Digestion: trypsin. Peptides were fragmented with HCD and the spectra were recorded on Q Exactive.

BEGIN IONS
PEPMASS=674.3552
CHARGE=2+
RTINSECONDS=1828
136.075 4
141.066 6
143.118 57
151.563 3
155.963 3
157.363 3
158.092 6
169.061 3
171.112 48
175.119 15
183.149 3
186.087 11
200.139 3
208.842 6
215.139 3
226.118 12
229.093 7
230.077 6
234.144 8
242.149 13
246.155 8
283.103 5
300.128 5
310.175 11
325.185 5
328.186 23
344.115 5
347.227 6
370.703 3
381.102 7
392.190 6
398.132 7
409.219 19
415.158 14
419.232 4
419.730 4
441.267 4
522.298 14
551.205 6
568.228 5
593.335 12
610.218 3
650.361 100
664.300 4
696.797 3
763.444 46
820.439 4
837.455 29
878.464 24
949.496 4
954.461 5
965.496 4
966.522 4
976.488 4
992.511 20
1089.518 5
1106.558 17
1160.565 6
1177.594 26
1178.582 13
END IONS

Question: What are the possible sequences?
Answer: AVANNDIGAIYAR - 0.99

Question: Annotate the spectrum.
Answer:
* 136.075 = Imm-Y
* 143.118 = a2
* 158.092 = y1-NH3
* 171.112 = b2
* 175.119 = y1
* 186.087 = int(AN)
* 229.093 = int(NN)
* 230.077 = int(ND)
* 242.149 = b3
* 246.155 = y2
* 300.128 = int(ANN)
* 392.190 = y3-NH3
* 409.219 = y3
* 415.158 = int(ANND)
* 522.298 = y4
* 568.228 = b6-NH3
* 593.335 = y5
* 650.361 = y6
* 763.444 = y7
* 878.464 = y8
* 992.511 = y9
* 1106.558 = y10
* 1160.565 = y11-NH3
* 1177.594 = y11

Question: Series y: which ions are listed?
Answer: y1, y2, y3, y4, y5, y6, y7, y8, y9, y10 and y11.